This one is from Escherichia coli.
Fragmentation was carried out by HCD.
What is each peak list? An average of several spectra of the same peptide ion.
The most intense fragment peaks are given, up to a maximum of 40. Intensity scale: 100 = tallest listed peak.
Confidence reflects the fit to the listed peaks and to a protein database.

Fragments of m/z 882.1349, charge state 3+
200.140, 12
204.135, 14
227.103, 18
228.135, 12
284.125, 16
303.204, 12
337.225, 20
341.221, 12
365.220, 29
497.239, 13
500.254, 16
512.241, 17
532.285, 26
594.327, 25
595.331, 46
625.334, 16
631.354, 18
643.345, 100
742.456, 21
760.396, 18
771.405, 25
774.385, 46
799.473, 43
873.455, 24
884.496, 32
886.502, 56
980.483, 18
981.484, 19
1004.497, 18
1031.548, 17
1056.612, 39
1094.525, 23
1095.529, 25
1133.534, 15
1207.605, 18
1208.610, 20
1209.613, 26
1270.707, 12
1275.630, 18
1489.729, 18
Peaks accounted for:
* 204.135 = y2+
* 303.204 = y3+
* 742.456 = y8+
* 799.473 = y9+
* 886.502 = y10+
* 1056.612 = y12+
* 1270.707 = y14+
* 771.405 = b7+
* 884.496 = b8+
* 1275.630 = b11+
* 1489.729 = b13+
* 341.221 = internal AAVV
Top candidate: KMETPALIFDEVDVGISGPTAAVVGK
Probability: 90%
Not ruled out: nothing close
Elemental formula: C118H194N28O38S | Intensity explained: 31% | Source protein: DNA repair protein RecN (recN, P05824) | Position in protein: 450-475